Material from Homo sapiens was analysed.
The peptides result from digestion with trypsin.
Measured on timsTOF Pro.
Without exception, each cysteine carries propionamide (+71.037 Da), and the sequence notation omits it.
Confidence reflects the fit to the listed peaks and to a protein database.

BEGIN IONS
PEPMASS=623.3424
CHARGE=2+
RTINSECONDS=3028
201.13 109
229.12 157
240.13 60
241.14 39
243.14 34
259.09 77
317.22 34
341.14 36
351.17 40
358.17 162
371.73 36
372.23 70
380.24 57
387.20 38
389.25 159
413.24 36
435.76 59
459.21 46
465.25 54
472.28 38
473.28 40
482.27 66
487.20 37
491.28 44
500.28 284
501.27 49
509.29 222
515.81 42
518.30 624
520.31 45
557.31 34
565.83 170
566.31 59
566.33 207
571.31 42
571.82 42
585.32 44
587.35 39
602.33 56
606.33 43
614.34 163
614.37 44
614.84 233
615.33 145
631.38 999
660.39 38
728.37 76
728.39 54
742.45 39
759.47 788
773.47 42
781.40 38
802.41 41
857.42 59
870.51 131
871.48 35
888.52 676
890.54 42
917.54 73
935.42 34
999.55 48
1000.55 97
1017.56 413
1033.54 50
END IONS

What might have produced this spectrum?
DLEEKLETLR [0.99]

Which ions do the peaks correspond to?
y3 389.25; y4 518.30; y5 631.38; y6 759.47; y6^2+ 380.24; y7 888.52; y8 1017.56; y8^2+ 509.29; y9^2+ 565.83; b2 229.12; b3 358.17; b4 487.20; b6 728.39; b7 857.42; y3-NH3 372.23; y4-H2O 500.28; y4-NH3 501.27; y6-NH3 742.45; y6-NH3^2+ 371.73; y7-H2O 870.51; y7-NH3 871.48; y7-H2O^2+ 435.76; y8-H2O 999.55; y8-NH3 1000.55; y9-NH3^2+ 557.31; a2 201.13; a4 459.21; parent-H2O^2+ 614.34; int(EE) 259.09; y9^2+ 13C 566.33; parent-H2O^2+ 13C 614.84

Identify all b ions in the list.
b2, b3, b4, b6 and b7.